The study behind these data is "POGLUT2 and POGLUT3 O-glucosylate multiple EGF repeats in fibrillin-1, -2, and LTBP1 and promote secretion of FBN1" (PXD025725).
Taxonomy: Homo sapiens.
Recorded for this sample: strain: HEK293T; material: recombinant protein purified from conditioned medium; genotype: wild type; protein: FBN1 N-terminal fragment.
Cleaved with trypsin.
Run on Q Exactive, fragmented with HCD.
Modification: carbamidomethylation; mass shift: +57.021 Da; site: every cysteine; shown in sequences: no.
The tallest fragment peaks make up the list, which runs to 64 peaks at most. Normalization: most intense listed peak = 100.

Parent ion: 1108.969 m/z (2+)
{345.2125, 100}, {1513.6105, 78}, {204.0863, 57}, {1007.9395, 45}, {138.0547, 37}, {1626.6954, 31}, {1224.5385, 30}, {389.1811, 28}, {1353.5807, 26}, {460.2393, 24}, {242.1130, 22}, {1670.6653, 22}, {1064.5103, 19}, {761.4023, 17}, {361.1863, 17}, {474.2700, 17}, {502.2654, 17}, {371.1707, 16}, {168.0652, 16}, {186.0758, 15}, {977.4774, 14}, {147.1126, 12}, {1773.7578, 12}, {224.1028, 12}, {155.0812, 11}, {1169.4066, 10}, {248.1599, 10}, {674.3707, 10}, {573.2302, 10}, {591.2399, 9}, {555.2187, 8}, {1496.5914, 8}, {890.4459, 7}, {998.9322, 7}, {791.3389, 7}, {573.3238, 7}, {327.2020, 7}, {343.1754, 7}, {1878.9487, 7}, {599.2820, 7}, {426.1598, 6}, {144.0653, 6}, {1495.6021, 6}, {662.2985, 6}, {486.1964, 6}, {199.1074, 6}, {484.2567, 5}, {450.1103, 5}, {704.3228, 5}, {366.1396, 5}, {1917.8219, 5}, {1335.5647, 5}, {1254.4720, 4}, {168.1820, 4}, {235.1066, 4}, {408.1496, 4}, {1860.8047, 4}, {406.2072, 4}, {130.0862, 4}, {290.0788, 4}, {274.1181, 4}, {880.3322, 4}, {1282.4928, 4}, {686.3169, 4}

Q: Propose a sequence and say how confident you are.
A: N(deam)SPGSFICECSSESTLDPTK
Estimated confidence: secure

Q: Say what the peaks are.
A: 147.11 = y1, 248.16 = y2, 345.21 = y3, 460.24 = y4, 573.32 = y5, 674.37 = y6, 761.40 = y7, 890.45 = y8, 977.48 = y9, 1064.51 = y10, 1224.54 = y11, 1353.58 = y12, 1513.61 = y13, 1626.70 = y14, 1773.76 = y15, 1860.80 = y16, 1917.82 = y17, 1007.94 = y18^2+, 591.24 = b6, 704.32 = b7, 130.09 = y1-17, 327.20 = y3-18, 1335.56 = y12-18, 1495.60 = y13-18, 1496.59 = y13-17, 998.93 = y18-18^2+, 426.16 = b5-18, 573.23 = b6-18, 686.32 = b7-18, 155.08 = int(PG), 199.11 = int(PT), 224.10 = int(SPG-18), 235.11 = int(SF), 242.11 = int(SPG), 290.08 = int(CE), 389.18 = int(PGSF), 450.11 = int(CEC), 502.27 = int(PGSFI), 662.30 = int(PGSFIC)

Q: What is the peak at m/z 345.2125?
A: m/z 345.2125 is assigned as y3, that is, the last 3 residues (PTK), charge 1+.

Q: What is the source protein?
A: Fibrillin-1 (FBN1, P35555), residues 823 to 842.

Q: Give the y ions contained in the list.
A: y1, y2, y3, y4, y5, y6, y7, y8, y9, y10, y11, y12, y13, y14, y15, y16, y17 and y18.

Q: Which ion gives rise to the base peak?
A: m/z 345.2125 is y3: the last 3 residues (PTK), charge 1+.